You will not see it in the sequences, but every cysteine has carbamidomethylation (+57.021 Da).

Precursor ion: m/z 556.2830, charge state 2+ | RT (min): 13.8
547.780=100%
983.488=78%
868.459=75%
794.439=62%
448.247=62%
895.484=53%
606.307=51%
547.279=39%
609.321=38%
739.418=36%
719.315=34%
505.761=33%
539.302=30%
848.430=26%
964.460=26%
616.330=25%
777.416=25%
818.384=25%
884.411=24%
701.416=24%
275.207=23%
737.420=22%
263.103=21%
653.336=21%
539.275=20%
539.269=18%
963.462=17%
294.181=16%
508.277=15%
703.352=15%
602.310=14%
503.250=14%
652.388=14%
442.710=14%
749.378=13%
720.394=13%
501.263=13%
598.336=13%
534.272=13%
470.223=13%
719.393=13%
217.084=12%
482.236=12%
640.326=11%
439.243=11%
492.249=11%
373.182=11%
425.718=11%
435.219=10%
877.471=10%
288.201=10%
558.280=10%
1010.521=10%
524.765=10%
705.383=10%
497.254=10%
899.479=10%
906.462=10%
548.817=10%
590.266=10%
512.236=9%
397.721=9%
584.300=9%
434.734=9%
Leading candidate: TDTGKTDVFK [0.99]
Formula: C48H78N12O18; Error: -3.8 ppm; Intensity explained: 43%; Backbone bonds with an ion: 8 of 9; Observed mass: 1110.551 Da
Explained peaks: 294.181 y2, 508.277 y4, 609.321 y5, 737.420 y6, 794.439 y7, 397.721 y7²⁺, 895.484 y8, 448.247 y8²⁺, 1010.521 y9, 505.761 y9²⁺, 217.084 b2, 503.250 b5, 719.315 b7, 818.384 b8, 720.394 y6-NH3, 777.416 y7-NH3, 877.471 y8-H2O, 439.243 y8-H2O²⁺, 497.254 y9-NH3²⁺, 547.279 parent-H2O²⁺, 547.780 parent-NH3²⁺
Likely co-fragmented peptide: FDELSEDKK/2 at m/z 555.77, with 263.103 b2, 275.207 y2, 606.307 y5, 719.393 y6, 848.430 y7, 963.462 y8

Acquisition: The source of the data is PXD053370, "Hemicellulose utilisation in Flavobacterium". Source species: Flavobacterium sp. F52. Recorded for this sample: strain: DSM2064 (UW101); material: whole cells; medium: minimal A medium with xyloglucan. The proteins had been digested by trypsin. MS instrument: Orbitrap Fusion.